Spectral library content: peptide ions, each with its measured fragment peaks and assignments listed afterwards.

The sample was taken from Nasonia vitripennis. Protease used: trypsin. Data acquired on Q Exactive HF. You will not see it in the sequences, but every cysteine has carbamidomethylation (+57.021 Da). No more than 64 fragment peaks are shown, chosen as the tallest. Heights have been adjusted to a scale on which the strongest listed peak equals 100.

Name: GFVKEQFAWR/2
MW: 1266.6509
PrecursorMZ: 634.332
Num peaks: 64
101.071 11 Q immonium
102.055 9 E immonium
110.071 23
120.081 38 F immonium
127.087 6
129.102 100
130.065 19
130.086 11
133.043 7
136.076 61
141.102 5
147.113 21
155.081 5
157.133 6
159.091 10 W immonium
159.112 6
169.097 5
175.119 24 y1
177.102 15 a2
183.149 5
185.165 5
186.124 5
187.107 4
187.144 20
199.180 17
200.139 7
201.123 9
205.097 19 b2
215.139 15
218.150 6
219.149 7
227.176 10
228.170 8
235.117 6
237.133 5
240.133 4
269.106 6
279.133 10
280.111 4
304.164 6 b3
308.106 6
338.181 4
362.201 4
432.232 5 y3
461.777 6
482.753 15 y7++
532.290 10 y8++
559.317 5
561.297 4 b5
579.302 11 y4
620.319 6
628.284 4
672.411 8
707.364 15 y5
785.498 9
836.405 33 y6
846.421 4
907.451 4 b8
964.497 22 y7
977.496 4
982.476 7
1026.490 5
1041.502 6
1063.560 5 y8
Certainty: high, 99%

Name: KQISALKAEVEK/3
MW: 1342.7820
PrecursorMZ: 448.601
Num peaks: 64
102.055 7 E immonium
110.071 9
120.081 6 b2-H2O++
129.102 100 y1-H2O
130.065 2
130.086 14 y1-NH3
136.076 8
147.113 22 y1
157.097 5
159.112 2
175.119 9
185.164 7
187.144 7
197.128 2
197.164 7
201.087 3
201.123 7
205.099 4
214.154 6
224.636 6
229.118 4
240.133 7 b2-NH3
240.158 6
242.186 4
249.086 21
258.144 6 y2-H2O
276.156 5 y2
281.177 2
289.692 9
292.128 6
304.160 4
307.142 7
352.201 2 y6++
361.025 4
362.026 9
364.114 16
375.222 5 y3
385.243 4 b7++
394.217 5
433.201 7
434.713 5
440.713 14
442.924 9 p-NH3+++
454.208 6
487.777 3 y9++
490.274 7
527.746 6
528.313 6 b5
544.826 5
570.260 10
575.305 18 y5
583.267 5
599.343 4 b11++
599.840 10 y11-NH3++
608.345 2 y11++
641.295 8
641.398 4 b6
656.270 26
682.301 2
703.398 8 y6
751.338 2
755.338 14
769.354 23
974.537 5 y9
Certainty: high, 99%

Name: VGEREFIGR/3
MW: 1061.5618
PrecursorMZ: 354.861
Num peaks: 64
74.061 2
84.045 6 E-H2O immonium
84.081 17
86.097 54 L/I immonium
87.055 2
91.058 8
102.055 4 E immonium
107.049 2
110.071 8
112.087 4 R-NH3 immonium
115.086 2
120.081 83 F immonium
129.066 2
129.102 24 a2
130.065 2
130.086 7
136.075 8
143.118 4
147.112 10
150.055 2
158.092 4 y1-NH3
159.076 3
169.133 10
173.128 6
175.119 21 y1
177.102 50
197.128 16
201.123 10
204.134 9
205.097 9
207.112 3
215.114 3 y2-NH3
215.138 7
216.098 2
232.140 9 y2
271.177 2
285.009 21
288.202 8
316.679 6
319.160 13
336.676 4
345.187 8
345.226 3 y3
347.225 2
373.080 2
376.706 7
389.220 7 y6++
402.245 10
403.244 3
453.741 7 y7++
458.297 4
464.734 3
465.234 4
466.228 8
473.248 4 y8-H2O++
473.743 4 y8-NH3++
482.253 100 y8++
488.254 2
492.290 2 y4
503.293 51
513.277 9
562.316 3
621.335 2 y5
752.402 4
Certainty: high, 99%